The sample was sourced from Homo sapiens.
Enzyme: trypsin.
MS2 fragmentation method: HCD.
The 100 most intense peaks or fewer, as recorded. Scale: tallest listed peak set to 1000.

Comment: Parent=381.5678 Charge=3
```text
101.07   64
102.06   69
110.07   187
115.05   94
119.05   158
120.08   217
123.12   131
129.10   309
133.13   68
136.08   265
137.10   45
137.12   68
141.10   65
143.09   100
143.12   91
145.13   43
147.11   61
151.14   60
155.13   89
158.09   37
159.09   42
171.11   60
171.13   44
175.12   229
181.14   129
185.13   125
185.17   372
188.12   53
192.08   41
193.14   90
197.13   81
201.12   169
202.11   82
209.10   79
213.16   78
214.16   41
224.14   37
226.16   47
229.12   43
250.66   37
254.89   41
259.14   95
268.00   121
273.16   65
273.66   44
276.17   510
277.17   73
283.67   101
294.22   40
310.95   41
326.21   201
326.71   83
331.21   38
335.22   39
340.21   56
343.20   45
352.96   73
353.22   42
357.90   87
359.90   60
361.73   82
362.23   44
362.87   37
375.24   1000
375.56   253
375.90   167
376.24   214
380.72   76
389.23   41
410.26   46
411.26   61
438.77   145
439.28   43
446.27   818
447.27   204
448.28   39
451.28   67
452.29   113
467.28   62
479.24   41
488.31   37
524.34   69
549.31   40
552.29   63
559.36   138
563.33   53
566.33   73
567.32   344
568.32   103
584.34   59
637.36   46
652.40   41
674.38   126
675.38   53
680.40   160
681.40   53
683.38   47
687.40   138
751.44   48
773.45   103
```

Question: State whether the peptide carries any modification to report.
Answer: No, there is none to report.

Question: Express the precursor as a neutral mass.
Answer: From (m/z − 1.00728) × 3 we get 1141.682 Da.

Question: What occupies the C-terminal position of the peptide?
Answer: That is arginine (R).

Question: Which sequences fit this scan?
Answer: QLKVDLAVTR 0.99

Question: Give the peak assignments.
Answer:
m/z 175.12: y1
m/z 276.17: y2
m/z 375.24: y3
m/z 188.12: y3 2+
m/z 446.27: y4
m/z 559.36: y5
m/z 674.38: y6
m/z 773.45: y7
m/z 451.28: y8 2+
m/z 584.34: b5
m/z 158.09: y1-NH3
m/z 259.14: y2-NH3
m/z 224.14: b2-H2O
m/z 353.22: b3-NH3
m/z 452.29: b4-NH3
m/z 566.33: b5-H2O
m/z 567.32: b5-NH3
m/z 283.67: b5-H2O 2+
m/z 680.40: b6-NH3
m/z 340.21: b6-H2O 2+
m/z 751.44: b7-NH3
m/z 101.07: a1
m/z 214.16: a2
m/z 375.56: p-H2O 3+
m/z 143.12: int(AV-CO)
m/z 171.11: int(AV)
m/z 185.13: int(LA)
m/z 201.12: int(VT)
m/z 229.12: int(DL)
m/z 343.20: int(KVD)
m/z 277.17: y2 isotope
m/z 375.90: p-H2O 3+ isotope
m/z 376.24: p-H2O 3+ 2nd isotope
m/z 447.27: y4 isotope
m/z 448.28: y4 2nd isotope
m/z 568.32: b5-NH3 isotope
m/z 675.38: y6 isotope